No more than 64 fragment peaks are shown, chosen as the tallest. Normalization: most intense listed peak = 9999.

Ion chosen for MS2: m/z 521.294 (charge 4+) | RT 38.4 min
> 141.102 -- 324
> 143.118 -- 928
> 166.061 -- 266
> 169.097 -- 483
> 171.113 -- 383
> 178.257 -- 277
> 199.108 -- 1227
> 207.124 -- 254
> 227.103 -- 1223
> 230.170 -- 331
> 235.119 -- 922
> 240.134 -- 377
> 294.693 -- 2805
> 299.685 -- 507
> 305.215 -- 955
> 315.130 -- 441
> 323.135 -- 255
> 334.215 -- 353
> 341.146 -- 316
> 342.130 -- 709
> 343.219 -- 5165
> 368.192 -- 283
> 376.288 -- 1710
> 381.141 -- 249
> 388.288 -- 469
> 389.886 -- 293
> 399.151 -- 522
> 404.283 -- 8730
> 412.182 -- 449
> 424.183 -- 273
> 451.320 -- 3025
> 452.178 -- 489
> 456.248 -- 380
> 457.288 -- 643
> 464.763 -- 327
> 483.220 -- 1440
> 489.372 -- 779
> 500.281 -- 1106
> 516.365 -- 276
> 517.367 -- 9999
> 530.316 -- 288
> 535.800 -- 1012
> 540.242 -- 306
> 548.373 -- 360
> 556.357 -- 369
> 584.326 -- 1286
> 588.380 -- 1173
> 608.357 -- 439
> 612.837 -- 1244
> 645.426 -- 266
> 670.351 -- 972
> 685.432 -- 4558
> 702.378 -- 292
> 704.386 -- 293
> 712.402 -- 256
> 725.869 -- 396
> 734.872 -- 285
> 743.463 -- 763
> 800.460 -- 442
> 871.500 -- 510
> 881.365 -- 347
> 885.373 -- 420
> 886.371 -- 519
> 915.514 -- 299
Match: [TMTpro]-VIPEN[Deamidated]GPAAQDPHK[TMTpro]
Certainty: 99%
Modifications: a TMTpro tag on the N-terminus, deamidation on N5 and a TMTpro tag on K14
Intensity explained: 85%
Cleavages seen: 13 of 13
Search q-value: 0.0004
Taxon: Mus musculus
Order not fixed by the main ion series: none
Annotated peaks: int PA-CO at 141.102, int PA at 169.097, int PE-CO at 199.108, int PH-CO at 207.124, int PE at 227.103, int PH at 235.119, int PAA at 240.134, y2^2+ at 294.693, tag ion at 305.215, int AQD at 315.130, int QDP at 341.146, int PEN[Deamidated] at 342.130, y3^2+ at 343.219, int PAAQ at 368.192, a1 at 376.288, y8^3+ at 389.886, int PEN[Deamidated]G at 399.151, b1 at 404.283, int AQDP at 412.182, y1 at 451.320, y5-NH3^2+ at 456.248, y5^2+ at 464.763, int PAAQD at 483.220, a2 at 489.372, y6^2+ at 500.281, b2 at 517.367, y7^2+ at 535.800, y8^2+ at 584.326, y2 at 588.380, y9^2+ at 612.837, y10^2+ at 670.351, y3 at 685.432, y11-H2O^2+ at 725.869, y11^2+ at 734.872, b4 at 743.463, y4 at 800.460, b6 at 915.514

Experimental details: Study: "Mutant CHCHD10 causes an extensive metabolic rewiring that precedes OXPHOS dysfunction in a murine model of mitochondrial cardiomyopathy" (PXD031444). Sample source (organism): Mus musculus. The digesting enzyme was trypsin. Precursors were fragmented using HCD; instrument: Orbitrap Fusion Lumos.